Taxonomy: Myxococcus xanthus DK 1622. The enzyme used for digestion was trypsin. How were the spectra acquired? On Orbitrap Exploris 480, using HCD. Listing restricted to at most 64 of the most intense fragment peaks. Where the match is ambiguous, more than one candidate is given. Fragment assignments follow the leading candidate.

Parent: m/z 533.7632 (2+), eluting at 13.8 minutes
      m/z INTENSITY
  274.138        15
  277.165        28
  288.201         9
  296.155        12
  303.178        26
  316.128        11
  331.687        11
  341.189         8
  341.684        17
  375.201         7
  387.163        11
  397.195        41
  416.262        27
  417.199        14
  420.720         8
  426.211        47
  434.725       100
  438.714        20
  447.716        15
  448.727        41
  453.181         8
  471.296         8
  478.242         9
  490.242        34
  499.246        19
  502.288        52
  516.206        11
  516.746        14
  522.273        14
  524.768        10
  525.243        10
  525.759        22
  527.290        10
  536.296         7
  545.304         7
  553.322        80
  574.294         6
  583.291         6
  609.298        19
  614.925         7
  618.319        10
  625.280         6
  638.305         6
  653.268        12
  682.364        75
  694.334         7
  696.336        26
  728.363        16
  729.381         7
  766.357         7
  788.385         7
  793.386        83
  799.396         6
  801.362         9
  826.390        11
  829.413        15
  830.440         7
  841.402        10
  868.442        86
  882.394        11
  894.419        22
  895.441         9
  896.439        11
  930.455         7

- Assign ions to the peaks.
  y(3)	375.201
y(4)	522.273
y(5)	609.298
y(6)	696.336
y(7)	793.386
y(7)++	397.195
y(8)	894.419
y(8)++	447.716
b(3)	274.138
y(8)-H2O++	438.714
parent-NH3++	525.243

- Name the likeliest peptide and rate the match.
  1. TATPSSFEAR (almost certain)

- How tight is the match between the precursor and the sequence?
  Theoretical m/z 533.7618; mass error +2.6 ppm.

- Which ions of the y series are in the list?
  y3, y4, y5, y6, y7 and y8.